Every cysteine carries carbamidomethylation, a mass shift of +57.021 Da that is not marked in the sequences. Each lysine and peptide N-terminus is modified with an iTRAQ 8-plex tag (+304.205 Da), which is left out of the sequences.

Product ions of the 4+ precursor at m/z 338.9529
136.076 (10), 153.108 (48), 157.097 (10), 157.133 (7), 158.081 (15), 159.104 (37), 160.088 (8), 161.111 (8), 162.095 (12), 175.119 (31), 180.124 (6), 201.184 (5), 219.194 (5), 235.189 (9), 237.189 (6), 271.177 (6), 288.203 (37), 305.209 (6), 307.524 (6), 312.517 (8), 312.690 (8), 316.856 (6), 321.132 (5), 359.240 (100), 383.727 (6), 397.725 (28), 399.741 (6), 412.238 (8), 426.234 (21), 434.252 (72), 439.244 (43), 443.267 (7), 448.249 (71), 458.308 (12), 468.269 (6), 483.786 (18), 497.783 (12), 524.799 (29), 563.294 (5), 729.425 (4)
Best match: YRP(+15.99)GTVALR, probability 0.75; another sequence or form, probability 0.25
Ions assigned: 175.119 [y1+], 288.203 [y2+], 359.240 [y3+], 180.124 [y3++], 458.308 [y4+], 729.425 [y7+], 443.267 [y8++], 312.690 [b2++], 397.725 [b4++], 448.249 [b5++], 497.783 [b6++], 271.177 [y2-NH3+], 439.244 [b5-H2O++], 136.076 [Imm-Y]

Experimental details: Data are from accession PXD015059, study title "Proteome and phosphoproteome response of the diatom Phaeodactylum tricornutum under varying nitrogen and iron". Sample source (organism): Phaeodactylum tricornutum. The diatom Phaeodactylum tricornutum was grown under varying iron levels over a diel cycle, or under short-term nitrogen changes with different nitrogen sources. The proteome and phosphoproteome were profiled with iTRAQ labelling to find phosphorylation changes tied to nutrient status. The sample: material: cells. Peptides were generated by digestion with trypsin. Data acquired on LTQ Orbitrap Velos.